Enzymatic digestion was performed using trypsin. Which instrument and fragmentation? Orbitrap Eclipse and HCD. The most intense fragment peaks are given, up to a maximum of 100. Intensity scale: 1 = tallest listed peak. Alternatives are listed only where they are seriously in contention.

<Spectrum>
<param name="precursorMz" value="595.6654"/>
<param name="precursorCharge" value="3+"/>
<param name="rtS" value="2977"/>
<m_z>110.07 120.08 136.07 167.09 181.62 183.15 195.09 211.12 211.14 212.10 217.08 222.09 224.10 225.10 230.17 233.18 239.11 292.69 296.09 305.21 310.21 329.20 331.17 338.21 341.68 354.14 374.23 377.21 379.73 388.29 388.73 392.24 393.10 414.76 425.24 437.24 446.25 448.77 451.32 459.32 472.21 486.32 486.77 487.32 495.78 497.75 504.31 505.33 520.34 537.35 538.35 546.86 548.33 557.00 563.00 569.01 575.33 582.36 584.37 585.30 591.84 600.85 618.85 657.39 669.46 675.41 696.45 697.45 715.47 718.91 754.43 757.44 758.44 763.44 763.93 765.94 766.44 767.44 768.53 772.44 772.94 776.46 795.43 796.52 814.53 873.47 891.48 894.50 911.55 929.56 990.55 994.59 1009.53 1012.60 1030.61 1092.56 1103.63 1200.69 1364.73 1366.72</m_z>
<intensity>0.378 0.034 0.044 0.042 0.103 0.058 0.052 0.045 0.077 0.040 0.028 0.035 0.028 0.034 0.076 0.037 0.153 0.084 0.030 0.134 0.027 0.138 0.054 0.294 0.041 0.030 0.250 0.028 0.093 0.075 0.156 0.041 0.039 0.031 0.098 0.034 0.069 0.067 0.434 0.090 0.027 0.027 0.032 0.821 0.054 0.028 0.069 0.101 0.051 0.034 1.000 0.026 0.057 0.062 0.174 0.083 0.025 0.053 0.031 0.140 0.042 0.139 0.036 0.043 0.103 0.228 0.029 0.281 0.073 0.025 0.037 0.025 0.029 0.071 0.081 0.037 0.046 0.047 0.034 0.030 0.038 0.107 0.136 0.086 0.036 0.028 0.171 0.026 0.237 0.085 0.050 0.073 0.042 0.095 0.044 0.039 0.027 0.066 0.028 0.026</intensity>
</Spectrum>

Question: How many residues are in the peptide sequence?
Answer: A total of 10 residues.

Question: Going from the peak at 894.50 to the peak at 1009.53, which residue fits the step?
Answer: The gap amounts to 115.03; the matching residue is aspartate (D) at residue mass 115.03.

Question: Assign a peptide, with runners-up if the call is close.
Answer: (+304.21)-S(+79.97)LPLVDTHSK(+304.21) [0.99]

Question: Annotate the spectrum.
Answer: 110.07 H immonium, 183.15 internal LP-CO, 211.12 internal TH-CO, 211.14 internal LP, 217.08 internal DT, 225.10 internal HS, 239.11 internal TH, 305.21 whole tag, 310.21 internal PLV, 329.20 y3-H2O++, 338.21 y3++, 354.14 internal DTH, 379.73 y4-H2O++, 388.73 y4++, 425.24 internal PLVD, 437.24 y5-H2O++, 446.25 y5++, 451.32 y1, 472.21 b1, 486.77 y6-H2O++, 487.32 b2-H3PO4, 495.78 y6++, 520.34 y2-H2O, 538.35 y2, 563.00 prec-H3PO4+++, 575.33 b8-H3PO4++, 584.37 b3-H3PO4, 585.30 b2, 591.84 y8-H2O++, 600.85 y8++, 618.85 b9-H3PO4++, 657.39 y9++, 675.41 y3, 697.45 b4-H3PO4, 758.44 y4-H2O, 767.44 a4, 776.46 y4, 795.43 b4, 796.52 b5-H3PO4, 873.47 y5-H2O, 891.48 y5, 894.50 b5, 911.55 b6-H3PO4, 990.55 y6, 1009.53 b6, 1012.60 b7-H3PO4, 1092.56 b7-H2O, 1103.63 y7, 1200.69 y8

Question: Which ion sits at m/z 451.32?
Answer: m/z 451.32 is labelled y1, which refers to the last residue (K), charge 1+.

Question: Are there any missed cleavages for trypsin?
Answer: Zero.

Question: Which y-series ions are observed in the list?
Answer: y1, y2, y3, y4, y5, y6, y7, y8 and y9.